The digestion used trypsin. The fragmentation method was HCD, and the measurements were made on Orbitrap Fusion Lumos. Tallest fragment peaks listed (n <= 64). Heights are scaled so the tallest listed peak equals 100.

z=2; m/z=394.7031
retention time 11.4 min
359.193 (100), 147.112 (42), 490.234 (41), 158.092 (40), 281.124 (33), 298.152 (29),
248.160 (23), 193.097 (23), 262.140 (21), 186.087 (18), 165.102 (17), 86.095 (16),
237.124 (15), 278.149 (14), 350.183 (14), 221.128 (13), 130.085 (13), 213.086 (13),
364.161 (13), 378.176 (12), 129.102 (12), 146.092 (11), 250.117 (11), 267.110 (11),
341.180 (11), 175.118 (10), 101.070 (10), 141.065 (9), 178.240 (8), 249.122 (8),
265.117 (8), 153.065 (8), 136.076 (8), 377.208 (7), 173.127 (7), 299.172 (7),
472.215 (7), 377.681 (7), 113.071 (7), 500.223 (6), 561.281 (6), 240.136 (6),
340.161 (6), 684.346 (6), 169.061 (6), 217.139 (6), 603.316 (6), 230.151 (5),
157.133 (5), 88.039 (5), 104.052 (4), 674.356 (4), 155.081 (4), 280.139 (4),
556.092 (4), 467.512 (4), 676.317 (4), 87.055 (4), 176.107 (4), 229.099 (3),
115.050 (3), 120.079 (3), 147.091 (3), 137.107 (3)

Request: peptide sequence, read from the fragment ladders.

The 2+ precursor at m/z 394.7031 corresponds to a neutral mass of 787.392 Da.

y series (read from the C-terminus; start 19.018, water plus a proton):
y1 147.112: +128.094 = K
y2 262.140: +115.028 = D
y3 359.193: +97.053 = P
y4 490.234: +131.041 = M
y5 603.316: +113.082 = L/I
y6 674.356: +71.040 = A
Whole peptide (MH+) minus the last y ion: 114.04 = N

In the b series, reading runs from the N-terminus and begins at a proton (1.007):
b2 186.087: +185.080 = a mass that would fit A + N, or G + Q
b3 299.172: +113.085 = L/I

The peptide matched here is NAIMPDK; its mass is calculated as 787.390 Da. The ladders do not distinguish L from I.

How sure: 99%
Annotation:
| m/z | ion |
|---|---|
| 147.112 | y1 |
| 262.140 | y2 |
| 359.193 | y3 |
| 490.234 | y4 |
| 603.316 | y5 |
| 674.356 | y6 |
| 186.087 | b2 |
| 299.172 | b3 |
| 129.102 | y1-H2O |
| 130.085 | y1-NH3 |
| 341.180 | y3-H2O |
| 169.061 | b2-NH3 |
| 87.055 | a1 |
| 158.092 | a2 |
| 213.086 | int(PD) |
| 229.099 | int(MP) |
| 86.095 | imm(L/I) |
| 88.039 | imm(D) |
| 104.052 | imm(M) |